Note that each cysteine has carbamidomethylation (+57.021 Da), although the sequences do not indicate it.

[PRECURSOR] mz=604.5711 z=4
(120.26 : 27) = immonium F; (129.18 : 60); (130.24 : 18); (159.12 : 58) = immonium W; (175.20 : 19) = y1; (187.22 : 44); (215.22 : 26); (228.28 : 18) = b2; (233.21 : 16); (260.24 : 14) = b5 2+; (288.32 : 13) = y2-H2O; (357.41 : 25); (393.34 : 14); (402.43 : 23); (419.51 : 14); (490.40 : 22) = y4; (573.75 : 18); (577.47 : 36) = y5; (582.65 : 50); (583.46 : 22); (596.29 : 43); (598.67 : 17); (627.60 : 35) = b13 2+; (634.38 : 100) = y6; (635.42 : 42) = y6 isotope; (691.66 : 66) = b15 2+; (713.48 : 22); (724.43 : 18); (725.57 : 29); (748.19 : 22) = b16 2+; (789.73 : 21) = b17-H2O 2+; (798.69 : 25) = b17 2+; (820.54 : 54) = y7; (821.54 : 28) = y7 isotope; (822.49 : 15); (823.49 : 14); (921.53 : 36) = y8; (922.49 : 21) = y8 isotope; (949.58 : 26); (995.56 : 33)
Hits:
- VKPGHTIATSGFGAGLTWGSAIMR, almost certain, 99%
PTMs: none; Intensity explained: 54%; Cleavages seen: 10 of 23; Taxon: Arabidopsis thaliana; Order not fixed by the main ion series: V1-K2, P3-H5, T6-G13, A14-G15, A21-M23

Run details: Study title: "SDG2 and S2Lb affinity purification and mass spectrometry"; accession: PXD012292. This one is from Arabidopsis thaliana. Sample conditions: material: seedlings; time: 10 days old. Digestion protease: trypsin. The mass spectrometer was Orbitrap Fusion. The fragment scans are low resolution (about ±0.5 m/z).